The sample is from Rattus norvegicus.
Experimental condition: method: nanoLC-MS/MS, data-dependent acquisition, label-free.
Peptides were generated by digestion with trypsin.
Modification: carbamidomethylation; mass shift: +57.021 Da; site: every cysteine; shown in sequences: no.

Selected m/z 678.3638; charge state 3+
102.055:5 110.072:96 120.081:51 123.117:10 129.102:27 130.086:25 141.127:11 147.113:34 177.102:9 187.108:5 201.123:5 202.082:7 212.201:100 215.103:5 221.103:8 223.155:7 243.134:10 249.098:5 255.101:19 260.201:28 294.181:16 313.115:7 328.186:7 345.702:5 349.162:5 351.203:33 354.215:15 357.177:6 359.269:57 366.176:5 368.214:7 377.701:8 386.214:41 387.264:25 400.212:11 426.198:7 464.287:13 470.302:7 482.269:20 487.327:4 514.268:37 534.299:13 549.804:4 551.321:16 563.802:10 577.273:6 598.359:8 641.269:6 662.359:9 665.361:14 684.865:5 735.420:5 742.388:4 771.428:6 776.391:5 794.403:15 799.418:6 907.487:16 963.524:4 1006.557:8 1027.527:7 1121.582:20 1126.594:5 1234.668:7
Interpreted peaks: 147.11: y1, 294.18: y2, 351.20: y3, 464.29: y4, 551.32: y5, 665.36: y6, 794.40: y7, 907.49: y8, 1006.56: y9, 1121.58: y10, 1234.67: y11, 514.27: b8++, 1126.59: b9, 563.80: b9++, 684.87: b11++, 129.10: y1-H2O, 130.09: y1-NH3, 534.30: y5-NH3, 776.39: y7-H2O, 120.08: b2-NH3++, 386.21: b3-NH3, 187.11: int(DV-CO), 201.12: int(SL), 202.08: int(NS), 215.10: int(DV), 243.13: int(LE), 328.19: int(IDV), 357.18: int(LEN), 366.18: int(HID), 102.06: imm(E), 110.07: imm(H)
Call: RVFMQHIDVLENSLGFK
Match probability: 90%
PTMs: none
Formula: C92H145N25O25S
Calculated mass: 2032.0564 Da
Precursor mass error: +6.5 ppm
Matched intensity: 56%
Bonds covered: 11 of 16
Observed mass: 2032.070 Da